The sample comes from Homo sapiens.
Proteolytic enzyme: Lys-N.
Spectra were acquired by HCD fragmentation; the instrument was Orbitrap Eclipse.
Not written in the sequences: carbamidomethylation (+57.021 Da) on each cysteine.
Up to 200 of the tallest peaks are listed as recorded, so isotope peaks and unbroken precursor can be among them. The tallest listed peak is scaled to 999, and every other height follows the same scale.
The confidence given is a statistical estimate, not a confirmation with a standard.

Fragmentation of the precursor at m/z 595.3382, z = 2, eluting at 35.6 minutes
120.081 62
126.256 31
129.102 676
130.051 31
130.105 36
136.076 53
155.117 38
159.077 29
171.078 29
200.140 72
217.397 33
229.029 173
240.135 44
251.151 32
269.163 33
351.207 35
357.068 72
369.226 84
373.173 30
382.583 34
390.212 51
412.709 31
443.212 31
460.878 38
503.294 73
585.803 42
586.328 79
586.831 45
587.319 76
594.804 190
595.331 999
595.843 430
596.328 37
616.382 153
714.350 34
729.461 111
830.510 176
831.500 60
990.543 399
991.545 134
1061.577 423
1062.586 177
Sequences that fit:
  KACTILLRGAS 0.99
PTMs: only the fixed ones
Formula: C50H92N16O15S
Monoisotopic mass: 1188.6649 Da
Error: -2.5 ppm
Matched intensity: 36%
Cleavages seen: 7 of 10
Measured neutral mass: 1188.662 Da
Residues the ladder does not order: R8-S11
Peak labels: 390.21 y4, 503.29 y5, 616.38 y6, 729.46 y7, 830.51 y8, 990.54 y9, 1061.58 y10, 200.14 b2, 159.08 y2-H2O, 443.21 b4-H2O, 586.33 precursor-H2O++, 586.83 precursor-H2O++ isotope, 991.55 y9 isotope, 1062.59 y10 isotope